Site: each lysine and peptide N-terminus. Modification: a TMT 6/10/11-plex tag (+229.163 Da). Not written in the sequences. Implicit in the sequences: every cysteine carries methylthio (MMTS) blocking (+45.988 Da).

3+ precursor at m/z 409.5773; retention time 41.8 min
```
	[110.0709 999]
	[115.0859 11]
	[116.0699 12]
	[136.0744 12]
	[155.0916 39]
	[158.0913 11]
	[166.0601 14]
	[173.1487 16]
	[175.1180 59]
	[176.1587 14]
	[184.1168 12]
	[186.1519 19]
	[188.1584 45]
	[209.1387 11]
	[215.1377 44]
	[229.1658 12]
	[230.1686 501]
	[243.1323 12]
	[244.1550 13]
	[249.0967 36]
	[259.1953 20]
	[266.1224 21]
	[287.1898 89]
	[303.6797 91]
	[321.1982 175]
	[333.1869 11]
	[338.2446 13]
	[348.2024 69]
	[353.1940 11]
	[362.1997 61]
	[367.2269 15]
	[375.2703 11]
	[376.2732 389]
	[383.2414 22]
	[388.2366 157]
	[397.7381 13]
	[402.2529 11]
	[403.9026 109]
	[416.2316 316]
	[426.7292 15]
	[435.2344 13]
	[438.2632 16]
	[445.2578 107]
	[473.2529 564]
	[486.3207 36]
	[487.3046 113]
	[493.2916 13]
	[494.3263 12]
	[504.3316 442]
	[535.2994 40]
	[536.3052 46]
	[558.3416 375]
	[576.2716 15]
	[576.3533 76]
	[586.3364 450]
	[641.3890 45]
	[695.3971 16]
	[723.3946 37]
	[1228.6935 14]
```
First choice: GEGIHQK
Probability correct: 99%
Mods: only the fixed ones
Chemical formula: C48[13C]8H93N13[15N]2O15
Theoretical neutral mass: 1225.7185 Da
Mass error: -6.8 ppm
Explained intensity: 85%
Cleavages seen: 6 of 6
Neutral mass: 1225.710 Da
Peak annotations: immonium H at 110.0709; b3 at 473.2529; cleaved tag at 230.1686; b4 at 586.3364; y2 at 504.3316; y1 at 376.2732; a4 at 558.3416; b2 at 416.2316; y3^2+ at 321.1982; a2 at 388.2366; y2-17 at 487.3046; prec-17^3+ at 403.9026; a3 at 445.2578; b1 at 287.1898; b5^2+ at 362.1997; y3 at 641.3890; b5 at 723.3946; y2-18 at 486.3207; int(HQ) at 266.1224; a1 at 259.1953; a5 at 695.3971; y2-17^2+ at 244.1550; y5-17^2+ at 397.7381; b5-18^2+ at 353.1940

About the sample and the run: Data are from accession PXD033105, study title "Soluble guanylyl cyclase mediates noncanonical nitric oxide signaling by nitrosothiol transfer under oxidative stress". Species in the dataset: Mus musculus and Rattus norvegicus. Proteolysis was carried out with trypsin. Source instrument: Q Exactive HF.